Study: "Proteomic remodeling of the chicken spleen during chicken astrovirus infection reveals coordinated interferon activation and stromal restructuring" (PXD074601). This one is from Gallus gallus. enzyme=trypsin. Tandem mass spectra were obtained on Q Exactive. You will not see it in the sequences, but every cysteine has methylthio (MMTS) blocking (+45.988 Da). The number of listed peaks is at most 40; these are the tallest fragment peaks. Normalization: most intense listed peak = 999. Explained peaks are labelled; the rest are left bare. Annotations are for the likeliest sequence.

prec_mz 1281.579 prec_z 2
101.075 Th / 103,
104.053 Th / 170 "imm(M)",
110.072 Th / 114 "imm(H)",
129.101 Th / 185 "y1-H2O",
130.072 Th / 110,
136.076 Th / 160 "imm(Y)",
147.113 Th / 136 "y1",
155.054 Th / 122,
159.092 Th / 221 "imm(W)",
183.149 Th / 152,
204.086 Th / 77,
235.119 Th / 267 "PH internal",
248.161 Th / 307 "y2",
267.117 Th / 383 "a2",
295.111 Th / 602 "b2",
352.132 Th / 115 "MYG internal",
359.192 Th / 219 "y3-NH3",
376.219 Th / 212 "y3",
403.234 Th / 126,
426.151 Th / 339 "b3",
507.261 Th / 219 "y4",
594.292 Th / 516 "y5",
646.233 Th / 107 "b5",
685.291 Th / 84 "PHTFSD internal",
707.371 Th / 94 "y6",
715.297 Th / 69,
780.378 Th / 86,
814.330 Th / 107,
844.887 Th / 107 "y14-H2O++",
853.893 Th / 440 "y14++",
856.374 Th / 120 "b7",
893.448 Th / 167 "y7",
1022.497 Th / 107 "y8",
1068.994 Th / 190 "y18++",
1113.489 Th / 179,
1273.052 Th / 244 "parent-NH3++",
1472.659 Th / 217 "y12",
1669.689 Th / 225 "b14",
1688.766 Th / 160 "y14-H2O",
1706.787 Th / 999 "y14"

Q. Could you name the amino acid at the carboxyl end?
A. Lysine [K].

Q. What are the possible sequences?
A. MYMYGPIPHTFSDEWLSMQTK (99%)

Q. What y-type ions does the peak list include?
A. y1, y2, y3, y4, y5, y6, y7, y8, y12, y14 and y18.

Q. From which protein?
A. Cytochrome c oxidase subunit 4 (COX4I1, A0A8V0XW68), residues 202 to 222; number of other genes with the same peptide: 1.

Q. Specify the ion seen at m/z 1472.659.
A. That's y12 at m/z 1472.659, in other words the last 12 residues (TFSDEWLSMQTK), charge 1+.

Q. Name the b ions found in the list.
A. b2, b3, b5, b7 and b14.